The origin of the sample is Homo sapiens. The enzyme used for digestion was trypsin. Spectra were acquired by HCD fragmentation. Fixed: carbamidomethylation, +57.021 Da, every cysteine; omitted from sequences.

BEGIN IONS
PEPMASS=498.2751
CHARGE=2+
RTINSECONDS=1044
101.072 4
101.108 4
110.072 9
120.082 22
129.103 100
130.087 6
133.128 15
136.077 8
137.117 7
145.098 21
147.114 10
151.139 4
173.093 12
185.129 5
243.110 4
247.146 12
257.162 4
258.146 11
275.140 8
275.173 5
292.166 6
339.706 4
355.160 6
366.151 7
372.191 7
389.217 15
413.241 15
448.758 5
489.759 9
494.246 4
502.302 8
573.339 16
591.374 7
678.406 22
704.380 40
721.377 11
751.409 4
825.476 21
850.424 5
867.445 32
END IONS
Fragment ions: 147.11 y1, 275.17 y2, 389.22 y3, 502.30 y4, 573.34 y5, 704.38 y6, 867.45 y7, 292.17 b2, 494.25 b4, 721.38 b6, 129.10 y1-18, 130.09 y1-17, 257.16 y2-18, 258.15 y2-17, 372.19 y3-17, 850.42 y7-17, 275.14 b2-17, 101.11 a1, 489.76 prec-17^2, 366.15 int(YMA), 101.07 Imm-Q, 136.08 Imm-Y
Peptide: KYMAINQK (99%)
Mods: none; Formula: C44H74N12O12S; Monoisotopic mass: 994.5270 Da; Bond coverage: 7 of 7; From protein: Mis18-binding protein 1 (MIS18BP1, Q6P0N0); Location: 639-646; Species: Homo sapiens; Precursor neutral mass: 994.536 Da; Order not shown by the fragments: none